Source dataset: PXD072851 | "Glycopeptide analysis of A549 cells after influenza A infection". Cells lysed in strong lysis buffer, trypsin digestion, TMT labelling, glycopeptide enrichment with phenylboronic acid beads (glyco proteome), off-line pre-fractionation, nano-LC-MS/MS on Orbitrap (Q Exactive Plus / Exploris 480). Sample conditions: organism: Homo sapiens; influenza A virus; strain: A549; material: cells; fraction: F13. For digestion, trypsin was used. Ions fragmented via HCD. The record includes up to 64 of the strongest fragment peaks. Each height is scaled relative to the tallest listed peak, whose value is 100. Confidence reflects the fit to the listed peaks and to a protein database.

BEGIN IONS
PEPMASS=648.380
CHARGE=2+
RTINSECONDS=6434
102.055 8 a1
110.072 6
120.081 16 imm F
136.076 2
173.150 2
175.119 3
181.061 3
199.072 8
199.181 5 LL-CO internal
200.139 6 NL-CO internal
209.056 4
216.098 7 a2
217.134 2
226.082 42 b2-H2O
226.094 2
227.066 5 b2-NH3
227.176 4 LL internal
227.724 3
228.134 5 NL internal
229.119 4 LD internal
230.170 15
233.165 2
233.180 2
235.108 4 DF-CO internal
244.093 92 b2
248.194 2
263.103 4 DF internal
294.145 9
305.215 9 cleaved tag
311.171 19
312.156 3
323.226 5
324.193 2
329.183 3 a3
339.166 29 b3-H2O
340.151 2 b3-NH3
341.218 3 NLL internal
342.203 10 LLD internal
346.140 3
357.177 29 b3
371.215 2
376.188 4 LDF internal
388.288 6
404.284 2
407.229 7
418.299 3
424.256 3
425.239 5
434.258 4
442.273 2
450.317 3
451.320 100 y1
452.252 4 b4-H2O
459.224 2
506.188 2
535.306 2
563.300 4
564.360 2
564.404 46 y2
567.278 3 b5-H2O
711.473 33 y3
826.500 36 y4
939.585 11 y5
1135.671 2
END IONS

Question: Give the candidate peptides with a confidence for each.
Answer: ENLLDFIK[+304.2071]
Match probability: 0.99

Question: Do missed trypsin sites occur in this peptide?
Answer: The peptide contains none.

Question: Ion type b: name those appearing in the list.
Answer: b2 and b3.